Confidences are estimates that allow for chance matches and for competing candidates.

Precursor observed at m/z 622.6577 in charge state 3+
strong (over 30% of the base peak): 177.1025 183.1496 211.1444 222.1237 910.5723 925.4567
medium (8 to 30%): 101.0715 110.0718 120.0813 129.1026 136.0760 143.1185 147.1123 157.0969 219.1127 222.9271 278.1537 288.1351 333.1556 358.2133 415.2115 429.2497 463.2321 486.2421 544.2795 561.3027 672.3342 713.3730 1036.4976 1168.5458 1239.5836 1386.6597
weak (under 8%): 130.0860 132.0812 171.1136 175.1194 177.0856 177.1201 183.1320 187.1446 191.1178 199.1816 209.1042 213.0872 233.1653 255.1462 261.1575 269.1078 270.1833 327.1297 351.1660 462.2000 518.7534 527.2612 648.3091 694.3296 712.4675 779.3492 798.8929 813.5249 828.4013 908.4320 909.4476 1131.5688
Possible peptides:
1) VGIPLFADQPDNIAHMK (prob. 99%)
Formula: C84H132N22O24S; Monoisotopic mass: 1864.9506 Da; Protein: UDP-glucuronosyltransferase 2B7 (UGT2B7, P16662); Neutral mass: 1864.951 Da; Residues the ladder does not order: V1-G2, P4-L5, N12-I13
Fragment ions: 147.1123 is y1, 278.1537 is y2, 415.2115 is y3, 486.2421 is y4, 713.3730 is y6, 828.4013 is y7, 925.4567 is y8, 463.2321 is y8^2+, 527.2612 is y9^2+, 1168.5458 is y10, 1239.5836 is y11, 1386.6597 is y12, 798.8929 is y14^2+, 157.0969 is b2, 270.1833 is b3, 130.0860 is y1-NH3, 908.4320 is y8-NH3, 1036.4976 is y9-NH3, 518.7534 is y9-NH3^2+, 129.1026 is a2, 327.1297 is int. PDN, 358.2133 is int. PLF, 429.2497 is int. PLFA, 462.2000 is int. FADQ, 544.2795 is int. PLFAD, 648.3091 is int. PDNIAH, 672.3342 is int. PLFADQ, 101.0715 is imm Q, 110.0718 is imm H, 120.0813 is imm F

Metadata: The sample was taken from Homo sapiens. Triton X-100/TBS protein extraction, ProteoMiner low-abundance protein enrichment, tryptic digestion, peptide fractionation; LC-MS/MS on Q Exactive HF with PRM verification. Experimental condition: material: liver tissue; method: LC-MS/MS, Q Exactive HF. Fragmentation: HCD.